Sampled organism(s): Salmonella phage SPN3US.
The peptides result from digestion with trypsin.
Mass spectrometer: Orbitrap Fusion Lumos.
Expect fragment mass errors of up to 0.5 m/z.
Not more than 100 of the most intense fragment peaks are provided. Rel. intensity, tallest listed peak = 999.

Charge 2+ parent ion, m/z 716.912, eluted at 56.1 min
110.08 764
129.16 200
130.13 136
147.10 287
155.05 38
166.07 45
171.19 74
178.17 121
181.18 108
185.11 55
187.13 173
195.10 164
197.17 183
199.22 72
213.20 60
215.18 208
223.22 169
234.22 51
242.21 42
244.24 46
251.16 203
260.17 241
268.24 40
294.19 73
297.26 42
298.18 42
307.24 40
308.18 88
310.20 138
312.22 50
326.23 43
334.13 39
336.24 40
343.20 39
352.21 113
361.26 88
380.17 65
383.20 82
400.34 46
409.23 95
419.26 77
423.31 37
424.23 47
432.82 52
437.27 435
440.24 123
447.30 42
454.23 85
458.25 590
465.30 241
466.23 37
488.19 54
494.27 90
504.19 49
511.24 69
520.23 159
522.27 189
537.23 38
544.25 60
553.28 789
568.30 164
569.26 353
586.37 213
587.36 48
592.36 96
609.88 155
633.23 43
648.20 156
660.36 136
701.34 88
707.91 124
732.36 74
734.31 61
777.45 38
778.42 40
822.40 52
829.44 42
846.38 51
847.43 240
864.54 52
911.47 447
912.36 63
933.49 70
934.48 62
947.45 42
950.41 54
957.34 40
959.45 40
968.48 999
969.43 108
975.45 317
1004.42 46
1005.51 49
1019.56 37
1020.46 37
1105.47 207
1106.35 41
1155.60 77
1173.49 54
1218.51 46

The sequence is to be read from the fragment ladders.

Precursor m/z 716.912 at 2+ works out to 1431.809 Da neutral mass.

Reading the y ions from the C-terminus, with water plus a proton (19.018) as the start:
y1 147.10: +128.08 = K/Q
y2 260.17: +113.07 = L/I
y3 361.26: +101.09 = T
y4 458.25: +96.99 = P
y5 586.37: +128.12 = K/Q
y6 701.34: +114.97 = D
y8 911.47: +210.13 = possibly L/I + P
y9 968.48: +57.01 = G
y10 1105.47: +136.99 = H
Mass difference, last y ion to MH+: 327.35 = an unassigned stretch

b series, N-terminal end first, starting from the mass of a proton (1.007):
b2 215.18: +214.17 = possibly D + V, or L/I + T
b4 465.30: +250.12 = possibly H + L/I, or S + Y
b5 522.27: +56.97 = G
b7 732.36: +210.09 = possibly L/I + P
b8 847.43: +115.07 = D
b9 975.45: +128.02 = K/Q
b11 1173.49: +198.04 = possibly P + T, or V + V
The gap from the last b ion to the whole peptide (MH+, less water) is 241.32, which corresponds to possibly K/Q + L/I

Joining the ladders at b 215.18 and y 1105.47: 113.17 = L/I

These steps get as far as {214.17}LHG{210.09}D(K/Q)PTL(K/Q), leaving the gaps open. L = Leu or Ile.

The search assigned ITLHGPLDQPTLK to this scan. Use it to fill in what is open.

IT weighs 214.132, for the gap of 214.17.
PL weighs 210.137, for the gap of 210.09.
Whole peptide: calculated 1431.809 Da, measured 1431.809.

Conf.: high
Peak annotations:
Imm-H: 110.08
y1-H2O: 129.16
y1: 147.10
a2: 187.13
b2-H2O: 197.17
b2: 215.18
y2-H2O: 242.21
y2: 260.17
b3-H2O: 310.20
y3-H2O: 343.20
y3: 361.26
a4: 437.27
y4-H2O: 440.24
y4: 458.25
b4: 465.30
b4 M+1: 466.23
a5: 494.27
b5-H2O: 504.19
b5: 522.27
y10++: 553.28
y5-H2O: 568.30
y5-NH3: 569.26
y5: 586.37
y5 M+1: 587.36
y11++: 609.88
y12++: 660.36
y6: 701.34
precursor-H2O++: 707.91
b7: 732.36
b8-H2O: 829.44
b8: 847.43
y8: 911.47
y8 M+1: 912.36
a9: 947.45
y9-H2O: 950.41
y9: 968.48
y9 M+1: 969.43
b9: 975.45
y10: 1105.47
y10 M+1: 1106.35
b11-H2O: 1155.60
b11: 1173.49